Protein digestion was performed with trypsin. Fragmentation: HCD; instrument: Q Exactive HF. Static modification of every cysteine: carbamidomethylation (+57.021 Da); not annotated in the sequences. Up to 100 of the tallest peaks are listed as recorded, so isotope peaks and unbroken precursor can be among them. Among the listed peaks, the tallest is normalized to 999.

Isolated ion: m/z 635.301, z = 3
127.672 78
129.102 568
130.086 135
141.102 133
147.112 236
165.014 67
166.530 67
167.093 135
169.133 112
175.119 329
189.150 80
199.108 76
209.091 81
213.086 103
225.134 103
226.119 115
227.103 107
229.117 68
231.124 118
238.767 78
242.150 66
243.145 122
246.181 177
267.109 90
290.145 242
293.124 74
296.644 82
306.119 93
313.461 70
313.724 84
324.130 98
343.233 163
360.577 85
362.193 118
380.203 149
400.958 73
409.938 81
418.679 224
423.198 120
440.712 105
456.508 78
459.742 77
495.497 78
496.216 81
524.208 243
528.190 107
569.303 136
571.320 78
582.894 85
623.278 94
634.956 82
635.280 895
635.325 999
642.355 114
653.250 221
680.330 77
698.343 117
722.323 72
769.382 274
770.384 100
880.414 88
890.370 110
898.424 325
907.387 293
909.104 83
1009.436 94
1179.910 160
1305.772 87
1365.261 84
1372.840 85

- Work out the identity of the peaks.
  y1-18 at 129.102, y1-17 at 130.086, y1 at 147.112, b2-18 at 225.134, b2-17 at 226.119, b2 at 243.145, y2 at 246.181, b5^2 at 296.644, internal EGH-18 at 306.119, internal EGH at 324.130, b3-18 at 362.193, b3 at 380.203, b7^2 at 418.679, internal GHEV at 423.198, y8-18^2 at 440.712, internal PDEDA at 528.190, y5 at 569.303, y6-18 at 680.330, y6 at 698.343, y7 at 769.382, y7 M+1 at 770.384, y8-18 at 880.414, b8-17 at 890.370, y8 at 898.424, b8 at 907.387

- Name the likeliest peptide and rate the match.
  #1 NKHPDEDAVEAEGHEVK (confidence 99%)

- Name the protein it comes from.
  Serine/threonine-protein phosphatase 4 regulatory subunit 2 (PPP4R2, Q9NY27), residues 230 to 246.

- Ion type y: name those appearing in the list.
  y1, y2, y5, y6, y7 and y8.

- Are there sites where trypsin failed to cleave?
  1 skipped, after K2.